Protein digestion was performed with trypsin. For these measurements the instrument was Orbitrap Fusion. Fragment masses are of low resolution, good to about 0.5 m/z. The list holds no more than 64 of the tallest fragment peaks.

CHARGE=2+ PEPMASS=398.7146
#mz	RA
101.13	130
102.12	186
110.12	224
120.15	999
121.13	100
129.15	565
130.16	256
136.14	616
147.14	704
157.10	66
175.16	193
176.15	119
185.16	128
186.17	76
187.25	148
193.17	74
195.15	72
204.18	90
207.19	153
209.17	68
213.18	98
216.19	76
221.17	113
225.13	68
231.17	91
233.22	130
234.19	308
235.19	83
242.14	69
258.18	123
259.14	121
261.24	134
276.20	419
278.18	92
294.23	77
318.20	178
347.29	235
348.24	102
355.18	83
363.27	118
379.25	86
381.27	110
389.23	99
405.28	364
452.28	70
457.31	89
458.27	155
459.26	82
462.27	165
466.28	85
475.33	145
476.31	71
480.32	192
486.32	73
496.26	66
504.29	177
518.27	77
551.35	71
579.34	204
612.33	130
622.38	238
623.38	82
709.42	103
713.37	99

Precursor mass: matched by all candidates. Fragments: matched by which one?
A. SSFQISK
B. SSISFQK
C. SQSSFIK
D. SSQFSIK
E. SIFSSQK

A - SSFQISK. b and y ions matched to peaks: 8 for A, 5 for B, 4 for C, 6 for D and 5 for E.

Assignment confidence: 99%
Fragment annotation:
- immonium F, 120.15
- y1-H2O, 129.15
- y1 or a2, 147.14
- b2-H2O, 157.10
- b2, 175.16
- y2-H2O, 216.19
- y2, 234.19
- a3, 294.23
- y3, 347.29
- y4-H2O, 457.31
- y4-NH3, 458.27
- y4, 475.33
- y5, 622.38
- y5 13C, 623.38
- y6, 709.42